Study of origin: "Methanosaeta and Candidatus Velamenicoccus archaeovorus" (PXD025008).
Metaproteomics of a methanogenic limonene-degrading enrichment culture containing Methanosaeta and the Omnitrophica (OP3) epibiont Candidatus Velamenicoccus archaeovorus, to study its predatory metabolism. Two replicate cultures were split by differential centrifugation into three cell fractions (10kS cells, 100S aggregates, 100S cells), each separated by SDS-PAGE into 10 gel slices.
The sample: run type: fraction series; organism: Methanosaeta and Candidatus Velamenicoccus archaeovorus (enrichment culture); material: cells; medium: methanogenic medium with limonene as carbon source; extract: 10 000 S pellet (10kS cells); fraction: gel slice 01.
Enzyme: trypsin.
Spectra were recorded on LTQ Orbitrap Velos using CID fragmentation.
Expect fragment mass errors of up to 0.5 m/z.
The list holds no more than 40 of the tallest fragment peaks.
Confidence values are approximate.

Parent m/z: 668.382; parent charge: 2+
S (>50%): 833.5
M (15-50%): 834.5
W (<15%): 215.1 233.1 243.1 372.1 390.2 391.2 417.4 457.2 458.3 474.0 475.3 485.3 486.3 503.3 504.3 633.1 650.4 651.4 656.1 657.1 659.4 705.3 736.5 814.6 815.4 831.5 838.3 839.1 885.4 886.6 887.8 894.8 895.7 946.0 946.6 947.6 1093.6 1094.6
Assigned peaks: y7 at 833.5 | y7++ at 417.4 | y8 at 946.6 | y9 at 1093.6 | b2 at 243.1 | b3 at 390.2 | b4 at 503.3 | y7-H2O at 815.4 | b3-H2O at 372.1 | b4-H2O at 485.3 | a2 at 215.1 | a4 at 475.3 | p-H2O++ at 659.4 | b3 iso1 at 391.2 | b4 iso1 at 504.3 | y7 iso1 at 834.5 | y8 iso1 at 947.6 | y9 iso1 at 1094.6
Possible sequences: {"ELFIPYLELAK": "90%"}
Mods: none
Monoisotopic mass: 1334.7486 Da
Explained intensity: 80%
Bond coverage: 3 of 10
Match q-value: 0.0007
Measured neutral mass: 1334.749 Da